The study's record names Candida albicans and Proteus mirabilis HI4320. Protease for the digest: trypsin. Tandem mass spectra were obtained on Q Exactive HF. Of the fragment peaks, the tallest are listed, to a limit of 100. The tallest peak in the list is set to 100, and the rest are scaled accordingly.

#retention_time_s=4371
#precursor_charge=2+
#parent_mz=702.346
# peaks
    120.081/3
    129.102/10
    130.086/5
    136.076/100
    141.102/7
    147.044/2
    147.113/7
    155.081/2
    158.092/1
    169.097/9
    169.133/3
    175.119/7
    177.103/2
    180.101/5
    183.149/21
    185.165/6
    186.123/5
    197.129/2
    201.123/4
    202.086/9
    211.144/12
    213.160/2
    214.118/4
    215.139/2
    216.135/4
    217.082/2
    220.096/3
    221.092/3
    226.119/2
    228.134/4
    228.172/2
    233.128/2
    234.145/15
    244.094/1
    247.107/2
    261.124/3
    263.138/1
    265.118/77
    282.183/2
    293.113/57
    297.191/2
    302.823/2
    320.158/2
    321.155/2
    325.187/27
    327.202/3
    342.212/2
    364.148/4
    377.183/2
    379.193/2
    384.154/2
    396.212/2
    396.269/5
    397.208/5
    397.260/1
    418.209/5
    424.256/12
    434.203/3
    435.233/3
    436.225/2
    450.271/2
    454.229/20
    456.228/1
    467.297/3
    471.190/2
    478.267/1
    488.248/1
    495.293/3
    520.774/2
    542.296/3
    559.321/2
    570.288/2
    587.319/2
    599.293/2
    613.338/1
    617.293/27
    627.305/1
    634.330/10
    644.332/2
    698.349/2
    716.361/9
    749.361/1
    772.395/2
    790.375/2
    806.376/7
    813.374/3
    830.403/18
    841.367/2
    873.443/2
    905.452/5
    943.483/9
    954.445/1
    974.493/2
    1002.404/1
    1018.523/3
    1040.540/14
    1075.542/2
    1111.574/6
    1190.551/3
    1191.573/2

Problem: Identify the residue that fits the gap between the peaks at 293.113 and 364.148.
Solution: The residue mass of alanine (A) is 71.037, which matches the gap of 71.035.

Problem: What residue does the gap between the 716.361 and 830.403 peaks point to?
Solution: The separation is 114.042, consistent with asparagine (N) at residue mass 114.043.

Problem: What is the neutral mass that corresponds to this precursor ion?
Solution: Subtract 1.00728 from the m/z and multiply the result by 2: 1402.677 Da.

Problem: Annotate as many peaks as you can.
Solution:
mz,ion
147.113,y1 +K
234.145,y2 +S
397.208,y3 +Y
454.229,y4 +G
617.293,y5 +Y
716.361,y6 +V
830.403,y7 +N
943.483,y8 +L
1040.540,y9 +P
520.774,y9^2+
1111.574,y10 +A
293.113,b2 +YE
364.148,b3 +A
129.102,y1-18
130.086,y1-17
216.135,y2-18
379.193,y3-18
698.349,y6-18
813.374,y7-17
265.118,a2
141.102,internal-AP-28
169.097,internal-AP
183.149,internal-PL-28
186.123,internal-NV-28
211.144,internal-PL
214.118,internal-NV
221.092,internal-YG
228.134,internal-LN
263.138,internal-VY
282.183,internal-APL
320.158,internal-VYG
325.187,internal-PLN
327.202,internal-LNV
377.183,internal-NVY
384.154,internal-YGY
424.256,internal-PLNV
434.203,internal-NVYG
471.190,internal-YGYS
587.319,internal-PLNVY
136.076,immonium Y

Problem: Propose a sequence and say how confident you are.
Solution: YEAPLNVYGYSK
Estimated probability: 99%
Likely interfering peptide: IM[+15.9949]NKPLNMQLVGDAQPYR (3+, m/z 702.03): y1 175.119, y3 435.233, y5 634.330, y6 749.361, y7 806.376, y8 905.452